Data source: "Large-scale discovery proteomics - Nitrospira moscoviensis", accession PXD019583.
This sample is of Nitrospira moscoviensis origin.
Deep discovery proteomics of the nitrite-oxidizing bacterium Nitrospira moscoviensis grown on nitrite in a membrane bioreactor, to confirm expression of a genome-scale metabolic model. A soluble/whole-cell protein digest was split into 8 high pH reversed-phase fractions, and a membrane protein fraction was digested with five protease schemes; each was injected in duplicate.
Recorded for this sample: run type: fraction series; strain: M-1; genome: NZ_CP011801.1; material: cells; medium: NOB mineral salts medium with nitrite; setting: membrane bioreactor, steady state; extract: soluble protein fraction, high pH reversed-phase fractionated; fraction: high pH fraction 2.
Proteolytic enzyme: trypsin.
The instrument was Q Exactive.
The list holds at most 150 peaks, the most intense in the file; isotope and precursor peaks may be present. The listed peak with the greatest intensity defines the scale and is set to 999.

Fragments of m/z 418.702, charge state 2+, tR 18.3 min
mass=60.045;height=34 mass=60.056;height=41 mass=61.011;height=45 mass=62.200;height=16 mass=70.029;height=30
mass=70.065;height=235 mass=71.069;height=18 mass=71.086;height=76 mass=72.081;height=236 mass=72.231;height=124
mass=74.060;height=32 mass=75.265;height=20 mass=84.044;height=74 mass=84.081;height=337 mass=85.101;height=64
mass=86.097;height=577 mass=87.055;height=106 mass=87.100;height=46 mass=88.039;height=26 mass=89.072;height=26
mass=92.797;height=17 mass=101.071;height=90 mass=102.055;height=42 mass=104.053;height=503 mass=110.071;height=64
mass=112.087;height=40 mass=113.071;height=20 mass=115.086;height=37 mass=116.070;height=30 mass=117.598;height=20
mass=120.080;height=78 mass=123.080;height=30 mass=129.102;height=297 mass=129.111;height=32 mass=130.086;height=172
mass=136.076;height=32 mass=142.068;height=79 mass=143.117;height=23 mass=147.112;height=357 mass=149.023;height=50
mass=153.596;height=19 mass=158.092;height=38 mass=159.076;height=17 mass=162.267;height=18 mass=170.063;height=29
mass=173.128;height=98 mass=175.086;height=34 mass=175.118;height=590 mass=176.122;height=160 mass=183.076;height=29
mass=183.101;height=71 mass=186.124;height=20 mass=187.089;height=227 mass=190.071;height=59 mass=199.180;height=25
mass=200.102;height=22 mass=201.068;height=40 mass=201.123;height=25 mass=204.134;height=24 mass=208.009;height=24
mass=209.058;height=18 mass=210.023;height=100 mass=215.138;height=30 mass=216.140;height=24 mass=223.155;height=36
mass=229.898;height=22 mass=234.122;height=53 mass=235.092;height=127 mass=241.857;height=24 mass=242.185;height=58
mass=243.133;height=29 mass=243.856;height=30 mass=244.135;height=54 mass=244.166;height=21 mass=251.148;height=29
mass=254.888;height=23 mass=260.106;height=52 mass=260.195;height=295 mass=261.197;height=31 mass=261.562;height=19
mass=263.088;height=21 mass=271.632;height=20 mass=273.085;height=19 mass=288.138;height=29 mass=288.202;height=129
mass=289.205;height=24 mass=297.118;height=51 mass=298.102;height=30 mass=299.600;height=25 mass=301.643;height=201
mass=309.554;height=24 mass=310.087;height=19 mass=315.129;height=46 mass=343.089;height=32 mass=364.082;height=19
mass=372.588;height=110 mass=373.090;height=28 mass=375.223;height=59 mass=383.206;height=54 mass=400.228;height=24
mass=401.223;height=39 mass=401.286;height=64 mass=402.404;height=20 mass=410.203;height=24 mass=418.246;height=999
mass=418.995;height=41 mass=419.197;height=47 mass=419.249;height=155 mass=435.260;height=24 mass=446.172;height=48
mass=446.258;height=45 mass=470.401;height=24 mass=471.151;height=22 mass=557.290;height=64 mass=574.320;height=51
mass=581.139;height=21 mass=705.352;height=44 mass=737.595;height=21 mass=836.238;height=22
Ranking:
1) MMQADIK (99%)
Mods: none | Intensity explained: 35% | Bonds covered: 6 of 6 | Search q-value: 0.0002 | Protein: Putative Sulfurtransferase TusA (NITMOv2_4517, A0A0K2GIX5) | Residues: 1-7 | Neutral mass: 835.389 Da
Assigned peaks:
  86.097 immonium L/I
  104.053 immonium M
  147.112 y1+
  84.081 immonium K-NH3
  129.102 y1-H2O+
  260.195 y2+
  130.086 y1-NH3+
  235.092 a2+
  101.071 immonium Q
  84.044 immonium Q-NH3
  557.290 y5-NH3+
  375.223 y3+
  242.185 y2-H2O+
  574.320 y5+
  315.129 int(QAD)
  87.100 immonium L/I isotope
  446.258 y4+
  705.352 y6+
  261.197 y2+ isotope
  88.039 immonium D
  263.088 b2+